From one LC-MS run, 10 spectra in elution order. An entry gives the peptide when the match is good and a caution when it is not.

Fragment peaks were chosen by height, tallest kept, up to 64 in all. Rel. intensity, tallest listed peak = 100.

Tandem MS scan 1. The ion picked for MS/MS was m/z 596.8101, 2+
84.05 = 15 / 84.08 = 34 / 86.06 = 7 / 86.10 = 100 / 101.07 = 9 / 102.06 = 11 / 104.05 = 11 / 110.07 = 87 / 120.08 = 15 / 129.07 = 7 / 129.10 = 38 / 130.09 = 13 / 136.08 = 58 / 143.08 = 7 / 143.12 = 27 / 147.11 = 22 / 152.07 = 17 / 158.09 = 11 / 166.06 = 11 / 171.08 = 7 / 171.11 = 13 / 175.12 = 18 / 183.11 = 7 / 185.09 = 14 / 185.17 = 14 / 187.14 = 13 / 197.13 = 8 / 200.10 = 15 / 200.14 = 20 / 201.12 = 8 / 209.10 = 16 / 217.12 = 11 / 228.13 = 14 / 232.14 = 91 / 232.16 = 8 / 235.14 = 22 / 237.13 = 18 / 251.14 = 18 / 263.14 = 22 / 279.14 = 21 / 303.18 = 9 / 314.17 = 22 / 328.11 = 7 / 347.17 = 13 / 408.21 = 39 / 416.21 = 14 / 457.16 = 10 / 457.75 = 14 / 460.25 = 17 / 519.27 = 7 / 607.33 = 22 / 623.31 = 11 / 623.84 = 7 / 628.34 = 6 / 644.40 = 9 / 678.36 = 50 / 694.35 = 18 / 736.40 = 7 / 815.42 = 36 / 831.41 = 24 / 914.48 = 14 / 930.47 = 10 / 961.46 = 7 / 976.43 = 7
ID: unassigned
Precursor neutral mass: 1191.606 Da

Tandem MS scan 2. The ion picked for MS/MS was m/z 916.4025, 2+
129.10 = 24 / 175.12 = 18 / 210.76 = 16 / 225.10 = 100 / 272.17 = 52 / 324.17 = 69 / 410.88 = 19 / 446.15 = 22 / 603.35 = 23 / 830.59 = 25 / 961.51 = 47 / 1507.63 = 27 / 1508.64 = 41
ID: SHVWDEWADEDGSIGK isolated at M+1, probability 0.60
Precursor neutral mass: 1830.790 Da (M+1 peak)
Identified fragments: y13 = 1507.63, b2 = 225.10, b3 = 324.17, y1-H2O = 129.10, y13+i = 1508.64

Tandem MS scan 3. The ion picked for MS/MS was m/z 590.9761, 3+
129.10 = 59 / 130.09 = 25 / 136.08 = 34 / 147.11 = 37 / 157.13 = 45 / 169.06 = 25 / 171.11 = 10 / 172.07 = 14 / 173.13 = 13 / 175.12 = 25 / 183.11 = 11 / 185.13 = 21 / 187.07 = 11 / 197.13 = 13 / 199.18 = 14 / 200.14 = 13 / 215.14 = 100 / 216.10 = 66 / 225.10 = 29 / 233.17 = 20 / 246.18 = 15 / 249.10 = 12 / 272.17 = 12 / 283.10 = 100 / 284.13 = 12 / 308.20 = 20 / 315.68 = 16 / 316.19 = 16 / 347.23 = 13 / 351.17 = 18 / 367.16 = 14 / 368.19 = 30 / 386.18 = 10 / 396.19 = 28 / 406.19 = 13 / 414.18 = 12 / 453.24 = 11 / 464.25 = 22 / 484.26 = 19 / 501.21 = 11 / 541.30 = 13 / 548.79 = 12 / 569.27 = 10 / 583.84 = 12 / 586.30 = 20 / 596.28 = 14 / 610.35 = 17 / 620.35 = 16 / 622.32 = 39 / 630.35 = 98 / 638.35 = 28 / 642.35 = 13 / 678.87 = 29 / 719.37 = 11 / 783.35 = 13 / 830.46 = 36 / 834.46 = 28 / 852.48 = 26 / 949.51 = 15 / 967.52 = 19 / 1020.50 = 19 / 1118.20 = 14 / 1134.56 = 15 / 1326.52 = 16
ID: EGNLLFEHSIPADTVK isolated at M+1, probability 0.99
Cleavages seen: 9 of 15
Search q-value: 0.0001
Precursor neutral mass: 1769.906 Da (M+1 peak)
Identified fragments: y1 = 147.11, y2 = 246.18, y3 = 347.23, y6 = 630.35, y6²⁺ = 315.68, y8 = 830.46, y9 = 967.52, y9²⁺ = 484.26, y11²⁺ = 622.32, y12²⁺ = 678.87, b2 = 187.07, y1-H2O = 129.10, y1-NH3 = 130.09, y9-H2O = 949.51, b2-H2O = 169.06, b3-H2O = 283.10, b4-H2O = 396.19, internal-PAD = 284.13, internal-FEH = 414.18, internal-FEHS = 501.21

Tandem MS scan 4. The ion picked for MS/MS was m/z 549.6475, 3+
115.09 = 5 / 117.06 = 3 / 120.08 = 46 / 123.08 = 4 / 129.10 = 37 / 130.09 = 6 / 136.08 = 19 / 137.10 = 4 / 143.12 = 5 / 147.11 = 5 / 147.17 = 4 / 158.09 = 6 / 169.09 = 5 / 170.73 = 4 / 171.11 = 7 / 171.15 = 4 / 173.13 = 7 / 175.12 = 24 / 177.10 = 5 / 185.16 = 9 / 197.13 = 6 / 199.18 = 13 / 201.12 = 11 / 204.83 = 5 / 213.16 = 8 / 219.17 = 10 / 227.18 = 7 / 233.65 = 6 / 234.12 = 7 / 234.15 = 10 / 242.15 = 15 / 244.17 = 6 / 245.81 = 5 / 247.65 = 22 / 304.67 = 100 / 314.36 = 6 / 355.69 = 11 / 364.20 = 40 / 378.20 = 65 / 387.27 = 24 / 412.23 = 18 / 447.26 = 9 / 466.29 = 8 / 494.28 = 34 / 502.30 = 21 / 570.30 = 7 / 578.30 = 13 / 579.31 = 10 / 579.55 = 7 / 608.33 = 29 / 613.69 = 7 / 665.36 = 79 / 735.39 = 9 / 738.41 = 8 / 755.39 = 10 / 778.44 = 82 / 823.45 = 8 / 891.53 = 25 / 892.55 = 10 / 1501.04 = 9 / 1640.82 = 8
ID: RLSHNFLLYDVLR isolated at M+1, probability 0.99
Cleavages seen: 8 of 12
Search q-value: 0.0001
Precursor neutral mass: 1645.921 Da (M+1 peak)
Identified fragments: y1 = 175.12, y3 = 387.27, y4 = 502.30, y5 = 665.36, y6 = 778.44, y7 = 891.53, b4 = 494.28, b4²⁺ = 247.65, b5 = 608.33, b5²⁺ = 304.67, b6 = 755.39, b6²⁺ = 378.20, y1-NH3 = 158.09, a4 = 466.29, internal-LS-CO = 173.13, internal-VL-CO = 185.16, internal-LL-CO = 199.18, internal-LS = 201.12, internal-VL = 213.16, internal-LL = 227.18, imm(F) = 120.08, imm(Y) = 136.08

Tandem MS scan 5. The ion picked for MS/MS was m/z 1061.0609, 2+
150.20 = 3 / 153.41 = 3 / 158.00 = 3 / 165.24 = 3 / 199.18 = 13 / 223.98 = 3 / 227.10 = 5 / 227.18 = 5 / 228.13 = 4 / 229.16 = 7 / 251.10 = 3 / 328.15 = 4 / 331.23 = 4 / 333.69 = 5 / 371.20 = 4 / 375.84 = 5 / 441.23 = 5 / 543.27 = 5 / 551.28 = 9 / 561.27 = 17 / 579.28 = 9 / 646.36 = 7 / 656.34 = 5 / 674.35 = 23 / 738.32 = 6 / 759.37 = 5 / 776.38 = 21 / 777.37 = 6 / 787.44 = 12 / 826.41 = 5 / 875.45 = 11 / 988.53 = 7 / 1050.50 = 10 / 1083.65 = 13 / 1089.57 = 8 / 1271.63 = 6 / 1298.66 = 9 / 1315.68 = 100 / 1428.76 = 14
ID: ILGTGSYLPETIVTNDDLAK isolated at M+1, probability 0.90
Cleavages seen: 8 of 19
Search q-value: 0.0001
Precursor neutral mass: 2120.107 Da (M+1 peak)
Identified fragments: y3 = 331.23, y7 = 776.38, y8 = 875.45, y9 = 988.53, y10 = 1089.57, y12 = 1315.68, y13 = 1428.76, b2 = 227.18, y12-NH3 = 1298.66, b7-H2O = 674.35, b8-H2O = 787.44, a2 = 199.18, internal-PE = 227.10, internal-SY = 251.10, internal-PET = 328.15, internal-LPET = 441.23

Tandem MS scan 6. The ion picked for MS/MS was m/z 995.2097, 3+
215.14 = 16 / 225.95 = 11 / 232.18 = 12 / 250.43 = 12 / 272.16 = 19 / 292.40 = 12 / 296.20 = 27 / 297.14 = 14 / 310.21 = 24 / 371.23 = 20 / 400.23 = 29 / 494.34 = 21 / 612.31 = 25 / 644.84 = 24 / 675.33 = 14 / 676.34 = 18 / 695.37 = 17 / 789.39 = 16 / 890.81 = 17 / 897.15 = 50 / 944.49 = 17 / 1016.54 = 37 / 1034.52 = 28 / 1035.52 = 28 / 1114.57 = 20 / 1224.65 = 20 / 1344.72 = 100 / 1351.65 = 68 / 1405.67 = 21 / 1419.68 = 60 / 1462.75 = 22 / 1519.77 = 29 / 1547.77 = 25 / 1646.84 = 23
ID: VPVPTGSTTLLTAVVKGDNVTVEGIN[Deamidated]AAMK, probability 0.45
Precursor neutral mass: 2982.607 Da
Identified fragments: y10 = 1034.52, y14 = 1419.68, y15 = 1547.77, y16 = 1646.84, y27²⁺ = 1344.72, b3 = 296.20, internal-TAV = 272.16, internal-TAVV = 371.23, y10+i = 1035.52

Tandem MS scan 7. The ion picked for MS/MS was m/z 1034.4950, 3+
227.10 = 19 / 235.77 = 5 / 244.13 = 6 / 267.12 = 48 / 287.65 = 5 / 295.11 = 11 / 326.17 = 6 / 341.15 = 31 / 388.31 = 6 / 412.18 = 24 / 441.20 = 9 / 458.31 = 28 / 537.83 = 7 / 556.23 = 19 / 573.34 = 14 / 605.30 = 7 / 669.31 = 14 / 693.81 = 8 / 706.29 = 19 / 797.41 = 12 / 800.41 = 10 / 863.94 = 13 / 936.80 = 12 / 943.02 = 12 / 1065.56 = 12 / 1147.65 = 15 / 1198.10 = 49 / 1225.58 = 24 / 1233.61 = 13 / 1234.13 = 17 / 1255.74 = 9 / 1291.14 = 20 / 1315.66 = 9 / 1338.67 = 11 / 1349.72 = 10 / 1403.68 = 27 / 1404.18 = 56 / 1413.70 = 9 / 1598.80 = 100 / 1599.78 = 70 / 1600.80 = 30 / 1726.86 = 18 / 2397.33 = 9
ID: M[Oxidation]FPENAPVEDDIKPYIC[Carbamidomethyl]YTLDDGLIR isolated at M+1, probability 0.85
Cleavages seen: 10 of 25
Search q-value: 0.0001
Precursor neutral mass: 3100.463 Da (M+1 peak)
Identified fragments: y4 = 458.31, y5 = 573.34, y9 = 1065.56, y10 = 1225.58, y11 = 1338.67, y13 = 1598.80, y14 = 1726.86, y14²⁺ = 863.94, y20²⁺ = 1198.10, y21²⁺ = 1233.61, y24²⁺ = 1403.68, b2 = 295.11, b6 = 706.29, a2 = 267.12, internal-PE = 227.10, internal-PVE = 326.17, internal-PEN = 341.15, internal-PENA = 412.18, internal-PVED = 441.20, internal-PVEDD = 556.23, internal-PVEDDI = 669.31, y24²⁺+i = 1404.18

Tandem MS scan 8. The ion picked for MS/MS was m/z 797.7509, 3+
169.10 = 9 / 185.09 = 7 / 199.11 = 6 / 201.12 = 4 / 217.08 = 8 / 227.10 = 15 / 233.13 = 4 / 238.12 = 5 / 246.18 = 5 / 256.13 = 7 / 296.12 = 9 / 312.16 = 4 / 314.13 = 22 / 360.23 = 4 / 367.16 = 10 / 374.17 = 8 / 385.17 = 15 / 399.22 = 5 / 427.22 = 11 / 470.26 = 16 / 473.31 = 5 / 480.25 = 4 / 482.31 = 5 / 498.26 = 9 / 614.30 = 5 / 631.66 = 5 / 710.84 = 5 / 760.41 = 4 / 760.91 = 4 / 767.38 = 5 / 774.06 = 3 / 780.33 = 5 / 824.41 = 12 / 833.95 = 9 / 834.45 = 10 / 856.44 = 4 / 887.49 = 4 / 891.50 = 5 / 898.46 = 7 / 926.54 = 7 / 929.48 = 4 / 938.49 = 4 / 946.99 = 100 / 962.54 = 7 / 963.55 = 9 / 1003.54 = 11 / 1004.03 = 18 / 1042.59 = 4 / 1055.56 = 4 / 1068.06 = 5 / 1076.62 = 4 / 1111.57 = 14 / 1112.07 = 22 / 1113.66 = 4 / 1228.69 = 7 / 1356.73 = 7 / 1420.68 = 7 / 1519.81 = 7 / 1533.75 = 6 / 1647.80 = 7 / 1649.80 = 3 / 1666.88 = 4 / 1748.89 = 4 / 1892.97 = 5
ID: APSELPEFYQDIIREELNVK isolated at M+1, probability 0.99
Cleavages seen: 14 of 19
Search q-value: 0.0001
Precursor neutral mass: 2390.231 Da (M+1 peak)
Identified fragments: y2 = 246.18, y3 = 360.23, y4 = 473.31, y7 = 887.49, y9 = 1113.66, y10 = 1228.69, y11 = 1356.73, y12 = 1519.81, y12²⁺ = 760.41, y13 = 1666.88, y13²⁺ = 833.95, y14²⁺ = 898.46, y15 = 1892.97, y15²⁺ = 946.99, y16²⁺ = 1003.54, y17²⁺ = 1068.06, y18²⁺ = 1111.57, b2 = 169.10, b3 = 256.13, b4 = 385.17, b5 = 498.26, y15-NH3²⁺ = 938.49, b3-H2O = 238.12, b4-H2O = 367.16, b5-H2O = 480.25, a5 = 470.26, internal-PS = 185.09, internal-PE-CO = 199.11, internal-SE = 217.08, internal-PE = 227.10, internal-PSE-H2O = 296.12, internal-PSE = 314.13, internal-PEF = 374.17, internal-PSEL = 427.22, y12²⁺+i = 760.91, y13²⁺+i = 834.45, y18²⁺+i = 1112.07

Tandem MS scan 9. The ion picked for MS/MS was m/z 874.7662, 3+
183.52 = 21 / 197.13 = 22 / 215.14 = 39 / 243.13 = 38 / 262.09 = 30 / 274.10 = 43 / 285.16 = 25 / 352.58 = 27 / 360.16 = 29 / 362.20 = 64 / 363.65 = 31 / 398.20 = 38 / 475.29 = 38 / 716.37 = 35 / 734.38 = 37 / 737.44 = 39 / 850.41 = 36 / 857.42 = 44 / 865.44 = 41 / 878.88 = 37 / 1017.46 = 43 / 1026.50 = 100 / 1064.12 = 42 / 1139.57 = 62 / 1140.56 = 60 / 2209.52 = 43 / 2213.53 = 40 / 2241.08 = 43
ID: TGDYIALTGNMSGSLLC[Carbamidomethyl]EYVLSQK isolated at M+2, probability 0.90
Cleavages seen: 6 of 23
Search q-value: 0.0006
Precursor neutral mass: 2621.277 Da (M+2 peak)
Identified fragments: y3 = 362.20, y4 = 475.29, y8 = 1026.50, y9 = 1139.57, b3 = 274.10, b7 = 734.38, b7-H2O = 716.37, b21-H2O = 2241.08

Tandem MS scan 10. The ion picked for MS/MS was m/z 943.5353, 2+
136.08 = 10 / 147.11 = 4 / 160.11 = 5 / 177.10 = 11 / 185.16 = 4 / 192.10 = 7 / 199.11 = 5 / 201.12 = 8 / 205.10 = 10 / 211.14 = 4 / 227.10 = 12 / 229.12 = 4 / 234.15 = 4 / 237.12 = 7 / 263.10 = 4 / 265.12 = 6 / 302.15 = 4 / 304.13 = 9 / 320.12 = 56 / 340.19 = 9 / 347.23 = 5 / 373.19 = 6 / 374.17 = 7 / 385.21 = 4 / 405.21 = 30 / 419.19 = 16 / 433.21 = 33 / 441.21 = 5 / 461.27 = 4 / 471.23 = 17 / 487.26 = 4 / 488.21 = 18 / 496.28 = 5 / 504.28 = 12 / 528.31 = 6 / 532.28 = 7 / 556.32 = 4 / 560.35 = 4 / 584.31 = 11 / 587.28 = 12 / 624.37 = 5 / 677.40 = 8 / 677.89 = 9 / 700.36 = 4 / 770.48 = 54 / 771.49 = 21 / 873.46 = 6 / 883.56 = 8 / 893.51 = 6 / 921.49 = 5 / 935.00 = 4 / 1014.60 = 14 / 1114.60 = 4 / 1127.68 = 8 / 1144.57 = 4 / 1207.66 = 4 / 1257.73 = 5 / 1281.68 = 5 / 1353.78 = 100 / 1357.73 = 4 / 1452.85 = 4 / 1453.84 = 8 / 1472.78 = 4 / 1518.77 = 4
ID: GFDIVPEIMIPLVGEKK isolated at M+1, probability 0.99
Cleavages seen: 11 of 16
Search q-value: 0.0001
Precursor neutral mass: 1885.056 Da (M+1 peak)
Identified fragments: y1 = 147.11, y4 = 461.27, y5 = 560.35, y7 = 770.48, y8 = 883.56, y9 = 1014.60, y10 = 1127.68, y12 = 1353.78, y12²⁺ = 677.40, y13 = 1452.85, b2 = 205.10, b3 = 320.12, b4 = 433.21, b5 = 532.28, a2 = 177.10, a4 = 405.21, a5 = 504.28, internal-PE-CO = 199.11, internal-DI-CO = 201.12, internal-IP = 211.14, internal-PE = 227.10, internal-DI = 229.12, internal-FD = 263.10, internal-PEI = 340.19, internal-EIM = 374.17, internal-PEIM = 471.23, internal-EIMI = 487.26, internal-PLVGE = 496.28, internal-PEIMI = 584.31, internal-PLVGEK = 624.37, y12²⁺+i = 677.89, y13+i = 1453.84

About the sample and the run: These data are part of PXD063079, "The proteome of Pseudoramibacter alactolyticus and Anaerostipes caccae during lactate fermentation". Organisms in this study: Anaerostipes caccae and Pseudoramibacter alactolyticus. Sample details: material: cells; time: mid-exponential phase. The digestion used trypsin. Peptides were fragmented with HCD and the spectra were recorded on Q Exactive.